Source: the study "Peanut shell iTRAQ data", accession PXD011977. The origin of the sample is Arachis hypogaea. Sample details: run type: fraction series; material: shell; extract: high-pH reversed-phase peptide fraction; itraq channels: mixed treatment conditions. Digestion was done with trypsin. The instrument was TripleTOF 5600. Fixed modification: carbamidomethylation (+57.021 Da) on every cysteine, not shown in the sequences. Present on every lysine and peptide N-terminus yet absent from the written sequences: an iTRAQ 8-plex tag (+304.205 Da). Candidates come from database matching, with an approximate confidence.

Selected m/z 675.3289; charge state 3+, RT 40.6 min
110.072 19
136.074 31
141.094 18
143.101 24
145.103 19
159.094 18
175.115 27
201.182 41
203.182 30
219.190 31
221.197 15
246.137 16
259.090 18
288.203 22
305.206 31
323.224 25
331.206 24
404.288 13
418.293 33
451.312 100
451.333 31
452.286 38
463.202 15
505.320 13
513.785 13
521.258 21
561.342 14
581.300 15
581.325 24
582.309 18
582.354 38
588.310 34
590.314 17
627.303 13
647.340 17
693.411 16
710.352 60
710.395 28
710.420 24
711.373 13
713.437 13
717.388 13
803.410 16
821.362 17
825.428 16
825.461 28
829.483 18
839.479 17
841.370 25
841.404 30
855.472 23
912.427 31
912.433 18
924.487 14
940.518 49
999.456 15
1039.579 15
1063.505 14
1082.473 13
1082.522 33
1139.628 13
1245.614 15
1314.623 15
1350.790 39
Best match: FEEMASTVDQMK [high, 99%]
Mods: only the fixed ones
Formula: C73[13C]14H142N20[15N]2O28S2
Matched intensity: 31%
Bond coverage: 11 of 11
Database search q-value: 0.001
Matched peaks:
m/z 305.206: tag ion
m/z 451.312: y1
m/z 452.286: b1
m/z 581.325: b2
m/z 582.354: y2
m/z 693.411: y3-NH3
m/z 710.352: b3
m/z 710.420: y3
m/z 825.428: y4
m/z 841.404: b4
m/z 912.433: b5
m/z 924.487: y5
m/z 999.456: b6
m/z 1082.522: b7-H2O
m/z 1314.623: b9